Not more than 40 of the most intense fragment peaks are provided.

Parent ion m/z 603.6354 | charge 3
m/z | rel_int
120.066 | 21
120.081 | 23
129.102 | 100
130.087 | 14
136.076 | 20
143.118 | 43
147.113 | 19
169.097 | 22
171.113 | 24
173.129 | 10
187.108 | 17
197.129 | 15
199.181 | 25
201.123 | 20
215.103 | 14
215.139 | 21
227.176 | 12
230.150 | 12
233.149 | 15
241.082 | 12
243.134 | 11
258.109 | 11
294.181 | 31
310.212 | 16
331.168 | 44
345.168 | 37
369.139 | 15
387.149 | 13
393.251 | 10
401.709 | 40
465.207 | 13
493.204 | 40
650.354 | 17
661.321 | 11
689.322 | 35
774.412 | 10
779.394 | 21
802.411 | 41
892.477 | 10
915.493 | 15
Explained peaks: imm F at 120.08, y1-H2O at 129.10, y1-NH3 at 130.09, y1 at 147.11, a2 at 187.11, y3(2+) at 197.13, b2 at 215.10, y2 at 294.18, internal EEQ-H2O at 369.14, internal EEQ at 387.15, y3 at 393.25, y5 at 650.35, y6 at 779.39, y7 at 892.48
Peptide matches:
1. VDTKTNEELEEQVFK: firm, 99%
Modified residues: none; Calculated mass: 1807.8840 Da; Error: +0.2 ppm; Intensity explained: 35%; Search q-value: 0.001; Precursor neutral mass: 1807.884 Da; Residues the ladder does not order: V1-D2, T3-E8, E11-Q12

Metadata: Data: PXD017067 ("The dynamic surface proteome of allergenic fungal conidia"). Conditions of this sample: organism: Alternaria alternata; material: resting conidia. Peptides were produced with trypsin as the protease. Spectra from Q Exactive.